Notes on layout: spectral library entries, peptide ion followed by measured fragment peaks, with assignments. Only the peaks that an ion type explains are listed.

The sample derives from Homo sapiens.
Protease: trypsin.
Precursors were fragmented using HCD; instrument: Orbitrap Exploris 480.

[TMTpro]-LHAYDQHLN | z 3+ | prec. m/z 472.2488
110.07 999 H immonium
136.08 62 Y immonium
207.11 18 int(AY-CO)
209.10 18 int(HA)
223.16 20 int(HL-CO)
235.11 14 int(AY)
251.15 26 int(HL)
278.18 119 b2++
305.21 92 cleaved tag
313.70 49 b3++
381.15 16 int(DQH)
390.30 67 a1
395.23 19 b4++
418.30 245 b1
452.75 84 b5++
487.19 15 int(HAYD)
516.77 15 b6++
555.36 49 b2
626.39 23 b3
904.49 24 b5
1032.55 15 b6
Chance of being right: 90%

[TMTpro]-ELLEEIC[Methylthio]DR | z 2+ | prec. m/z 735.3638
112.09 135 R-NH3 immonium
158.09 100 y1-NH3
175.12 999 y1
273.12 133 y2-NH3
290.15 115 y2
305.21 201 cleaved tag
356.22 102 int(LLE)
434.26 281 b1
485.26 120 int(LLEE)
552.23 204 y4
660.42 125 b3
681.27 174 y5
789.47 107 b4
918.51 183 b5
1036.48 112 y8
Chance of being right: 99%

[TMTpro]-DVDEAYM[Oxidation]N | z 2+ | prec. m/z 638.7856
136.08 999 Y immonium
216.10 221 y2-CH4SO
245.08 45 int(DE)
262.09 31 y2-H2O
263.07 46 y2-NH3
280.10 184 y2
305.21 186 cleaved tag
311.11 25 int(YM[Oxidation])
379.16 67 y3-CH4SO
392.25 30 a1
420.24 237 b1
491.32 25 a2
519.31 111 b2
634.34 419 b3
735.38 126 a4
763.38 620 b4
806.42 136 a5
816.41 32 b5-H2O
834.42 457 b5
969.48 33 a6
997.48 40 b6
Chance of being right: 99%

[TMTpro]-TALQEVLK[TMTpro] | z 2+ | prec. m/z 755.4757
242.15 57 int(LQ)
305.21 670 cleaved tag
371.19 67 int(LQE)
378.27 118 a1
388.25 92 y4-NH3++
406.26 554 b1
442.23 70 int(ALQE)
449.30 70 a2
451.32 812 y1
459.29 55 b2-H2O
477.30 695 b2
562.39 172 a3
564.40 474 y2
590.38 521 b3
663.47 322 y3
690.45 76 a4
718.44 516 b4
746.48 53 parent-H2O++
792.52 224 y4
819.49 188 a5
847.48 999 b5
918.56 131 a6
920.57 113 y5
946.55 474 b6
1033.66 63 y6
1059.64 196 b7
1104.69 55 y7
Chance of being right: 99%

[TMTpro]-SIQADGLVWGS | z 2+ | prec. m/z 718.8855
145.06 37 y2-H2O
159.09 999 W immonium
244.09 102 int(ADG)
244.11 113 int(WG)
258.16 55 int(VW-CO)
286.16 35 int(VW)
305.22 118 cleaved tag
331.14 44 y3-H2O
349.15 76 y3
392.25 214 b1
477.34 66 a2
487.32 44 b2-H2O
505.33 330 b2
605.40 53 a3
633.39 296 b3
676.43 31 a4
704.43 110 b4
819.45 182 b5
848.48 25 a6
858.47 25 b6-H2O
876.47 799 b6
961.56 152 a7
989.56 220 b7
1088.63 43 b8
Chance of being right: 99%

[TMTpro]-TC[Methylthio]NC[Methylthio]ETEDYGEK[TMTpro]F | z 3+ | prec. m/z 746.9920
120.08 631 F immonium
136.08 999 Y immonium
305.21 723 cleaved tag
346.12 114 int(TED)
406.26 255 b1
555.26 192 b2
598.39 164 y2
619.37 162 int(GEK[TMTpro])
641.31 91 a3
669.30 636 b3
727.43 79 y3
784.45 285 y4
818.30 250 b4
919.35 107 a5
947.34 224 b5
1048.40 92 b6
Chance of being right: 99%